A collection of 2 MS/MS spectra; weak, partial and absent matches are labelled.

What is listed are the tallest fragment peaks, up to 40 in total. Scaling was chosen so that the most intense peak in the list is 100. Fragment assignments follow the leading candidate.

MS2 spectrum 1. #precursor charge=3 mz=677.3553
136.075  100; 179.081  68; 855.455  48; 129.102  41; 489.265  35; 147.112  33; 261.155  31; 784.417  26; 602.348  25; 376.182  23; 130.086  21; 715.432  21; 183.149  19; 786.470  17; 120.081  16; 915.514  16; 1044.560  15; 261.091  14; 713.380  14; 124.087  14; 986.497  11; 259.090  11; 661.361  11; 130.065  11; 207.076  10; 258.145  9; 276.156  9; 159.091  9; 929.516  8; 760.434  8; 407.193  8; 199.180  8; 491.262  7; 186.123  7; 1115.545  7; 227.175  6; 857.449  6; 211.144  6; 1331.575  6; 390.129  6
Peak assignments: 855.455: b8 | 129.102: y1-H2O | 489.265: y4 | 147.112: y1 | 261.155: y2 | 784.417: b7 | 602.348: y5 | 376.182: y3 | 130.086: y1-NH3 | 715.432: y6 | 786.470: y7 | 915.514: y8 | 1044.560: y9 | 261.091: int(ME) | 713.380: b6 | 986.497: b9 | 259.090: int(EE) | 199.180: int(LI-CO) | 186.123: b1 | 1115.545: b10 | 227.175: int(LI) | 390.129: int(MEE)
Best hit: [Carbamidomethyl]-KIEDLGAAMEEALILDNK
How sure: 0.55
Runners-up: K[Carbamidomethyl]IEDLGAAMEEALILDNK 0.15; KIE[Carbamidomethyl]DLGAAMEEALILDNK 0.05
Localization is not certain.

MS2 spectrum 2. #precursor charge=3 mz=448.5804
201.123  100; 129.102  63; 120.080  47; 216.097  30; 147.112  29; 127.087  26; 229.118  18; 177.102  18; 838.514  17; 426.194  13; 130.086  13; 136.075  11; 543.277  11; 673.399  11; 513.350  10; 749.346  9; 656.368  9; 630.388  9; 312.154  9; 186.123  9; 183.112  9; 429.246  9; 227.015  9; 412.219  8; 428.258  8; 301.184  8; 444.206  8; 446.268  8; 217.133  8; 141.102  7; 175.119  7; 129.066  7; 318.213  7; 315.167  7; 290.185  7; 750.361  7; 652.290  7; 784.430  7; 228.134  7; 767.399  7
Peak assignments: 201.123: a2 | 129.102: y1-H2O | 216.097: int(TN) | 147.112: y1 | 229.118: b2 | 426.194: b4-H2O | 130.086: y1-NH3 | 543.277: b5 | 673.399: y5 | 656.368: y5-NH3 | 312.154: b3-H2O | 429.246: y3-NH3 | 428.258: y3-H2O | 301.184: y2-NH3 | 444.206: b4 | 446.268: y3 | 318.213: y2 | 315.167: int(TNV) | 784.430: y6-NH3 | 228.134: int(VQ)
Best hit: DLTNVQNLQK[Carbamyl]K
How sure: 0.90

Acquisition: The sample was taken from Homo sapiens. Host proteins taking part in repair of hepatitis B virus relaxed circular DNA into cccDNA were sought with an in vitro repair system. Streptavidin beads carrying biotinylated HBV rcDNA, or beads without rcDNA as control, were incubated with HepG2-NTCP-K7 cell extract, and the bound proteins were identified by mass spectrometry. Digestion protease: trypsin. Instrument: Orbitrap Exploris 480; fragmentation: HCD.